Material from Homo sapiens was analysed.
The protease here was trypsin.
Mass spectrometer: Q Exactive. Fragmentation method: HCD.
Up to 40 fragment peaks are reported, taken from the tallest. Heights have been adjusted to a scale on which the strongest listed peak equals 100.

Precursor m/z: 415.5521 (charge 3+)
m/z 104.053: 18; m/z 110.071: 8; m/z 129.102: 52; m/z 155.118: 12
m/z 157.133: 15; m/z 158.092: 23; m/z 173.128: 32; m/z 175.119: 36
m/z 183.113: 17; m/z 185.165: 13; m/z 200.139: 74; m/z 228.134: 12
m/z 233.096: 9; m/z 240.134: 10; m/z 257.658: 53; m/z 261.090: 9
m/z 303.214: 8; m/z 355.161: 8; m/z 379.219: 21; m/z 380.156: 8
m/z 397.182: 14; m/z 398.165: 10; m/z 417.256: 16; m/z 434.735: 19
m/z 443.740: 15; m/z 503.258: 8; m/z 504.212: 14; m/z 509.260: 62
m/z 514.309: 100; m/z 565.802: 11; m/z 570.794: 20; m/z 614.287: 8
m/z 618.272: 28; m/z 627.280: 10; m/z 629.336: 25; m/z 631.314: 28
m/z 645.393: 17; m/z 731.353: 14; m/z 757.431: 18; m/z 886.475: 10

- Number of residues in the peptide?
  The peptide has 10 residues.

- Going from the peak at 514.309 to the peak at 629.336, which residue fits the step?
  That is a gap of 115.027, so it matches aspartate (D) (residue mass 115.027).

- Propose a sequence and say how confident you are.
  NLMEKDPNKR
Estimated confidence: very strong, 99%
Close rivals: -

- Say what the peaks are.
  514.31 is y4, 200.14 is a2, 509.26 is y8++, 257.66 is y4++, 175.12 is y1, 629.34 is y5, 158.09 is y1-NH3, 379.22 is y6++, 434.74 is y7-H2O++, 104.05 is immonium M, 757.43 is y6, 417.26 is y3, 443.74 is y7++, 504.21 is int(MEKD), 228.13 is b2, 565.80 is y9++, 886.48 is y7, 233.10 is int(ME-CO), 261.09 is int(ME), 303.21 is y2

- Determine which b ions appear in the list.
  b2.